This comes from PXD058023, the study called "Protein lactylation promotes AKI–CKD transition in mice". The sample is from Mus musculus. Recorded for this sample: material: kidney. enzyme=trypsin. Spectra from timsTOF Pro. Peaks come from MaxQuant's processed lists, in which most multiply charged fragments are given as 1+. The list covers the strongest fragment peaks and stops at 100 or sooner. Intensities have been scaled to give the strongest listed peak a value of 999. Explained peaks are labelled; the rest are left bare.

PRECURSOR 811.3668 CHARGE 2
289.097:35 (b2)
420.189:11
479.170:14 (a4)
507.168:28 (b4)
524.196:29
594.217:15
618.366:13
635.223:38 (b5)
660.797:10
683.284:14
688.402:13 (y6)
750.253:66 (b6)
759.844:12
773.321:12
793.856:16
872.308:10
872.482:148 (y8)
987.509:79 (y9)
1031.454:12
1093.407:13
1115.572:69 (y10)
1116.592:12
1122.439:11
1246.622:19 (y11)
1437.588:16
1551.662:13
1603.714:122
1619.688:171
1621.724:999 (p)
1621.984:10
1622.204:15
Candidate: C[Carbamidomethyl]QSMQDPSASLLER
Confidence in the match: 0.90
Formula: C64H108N20O25S2
Precursor mass error: -2.8 ppm
Bonds covered: 6 of 13
Protein: Peroxisomal carnitine O-octanoyltransferase (Crot, Q9DC50)
Protein positions: 466-479
Taxon: Mus musculus
Stretches of unproven order: C1-Q2, P7-S8, A9-R14